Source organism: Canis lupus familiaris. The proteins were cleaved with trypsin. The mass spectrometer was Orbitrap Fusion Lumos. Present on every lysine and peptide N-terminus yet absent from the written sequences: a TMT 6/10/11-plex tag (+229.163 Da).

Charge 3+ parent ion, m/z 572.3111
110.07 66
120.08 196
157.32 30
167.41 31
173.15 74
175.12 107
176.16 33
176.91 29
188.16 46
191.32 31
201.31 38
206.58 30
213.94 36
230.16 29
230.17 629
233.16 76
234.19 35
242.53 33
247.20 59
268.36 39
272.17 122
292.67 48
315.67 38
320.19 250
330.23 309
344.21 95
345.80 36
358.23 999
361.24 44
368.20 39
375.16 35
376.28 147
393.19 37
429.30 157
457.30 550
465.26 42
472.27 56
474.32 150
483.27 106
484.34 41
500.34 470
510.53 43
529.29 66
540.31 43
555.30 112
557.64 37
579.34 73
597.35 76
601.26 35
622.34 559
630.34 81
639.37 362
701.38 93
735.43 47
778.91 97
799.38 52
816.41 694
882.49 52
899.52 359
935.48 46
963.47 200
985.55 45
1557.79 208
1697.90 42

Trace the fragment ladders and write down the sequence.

Since the precursor at m/z 572.3111 has charge 3+, its neutral mass is 1713.911 Da.

y-ion ladder, read starting at the C-terminus, from H2O plus a proton (19.018):
y1 175.12: +156.10 = R
y2 272.17: +97.05 = P
y ion 639.37: +367.20 = residues not identified by this step
y ion 899.52: +260.15 = perhaps F + L/I (order unknown)
Last y ion to whole peptide (MH+): 815.40 = residues not identified by this step

b series (read from the N-terminus; start 1.007, a proton):
b1 344.21: +343.20 = N with the terminal +229.16
b2 472.27: +128.06 = Q
b3 529.29: +57.02 = G
b4 630.34: +101.05 = T
b5 701.38: +71.04 = A
b6 816.41: +115.03 = D
b7 963.47: +147.06 = F

The complement of y 639.37 lies 113.09 from b 963.47: L/I

What the steps support is NQGTADFL<367.20>PR; they leave the rest open. Mass does not tell L from I, so L stands for either.

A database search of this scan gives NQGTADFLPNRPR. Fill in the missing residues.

367.20: PNR, 367.197 by calculation
Whole peptide: calculated 1713.911 Da, measured 1713.911.

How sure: 0.99
Fragment ions: 175.12 (y1), 272.17 (y2), 639.37 (y5), 320.19 (y5++), 899.52 (y7), 344.21 (b1), 472.27 (b2), 529.29 (b3), 630.34 (b4), 701.38 (b5), 816.41 (b6), 963.47 (b7), 735.43 (y6-NH3), 882.49 (y7-NH3), 799.38 (b6-NH3), 935.48 (a7), 368.20 (PNR internal), 465.26 (PNRP internal), 120.08 (imm(F)), 230.17 (whole tag)